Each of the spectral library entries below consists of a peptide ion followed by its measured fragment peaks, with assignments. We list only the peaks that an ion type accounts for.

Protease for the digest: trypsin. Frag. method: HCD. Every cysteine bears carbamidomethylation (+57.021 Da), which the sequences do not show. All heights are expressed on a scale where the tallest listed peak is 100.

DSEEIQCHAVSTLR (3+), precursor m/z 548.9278
102.055 61 imm. E
110.071 40 imm. H
175.072 100 a2
175.119 69 y1
203.067 47 b2
314.098 46 b3-H2O
476.284 59 y4
527.267 55 y9-H2O(2+)
527.762 83 y9-NH3(2+)
575.356 48 y5
592.814 56 y10(2+)
646.389 79 y6
657.337 59 y11(2+)
783.449 69 y7
943.475 63 y8
Estimated confidence: very strong, 99%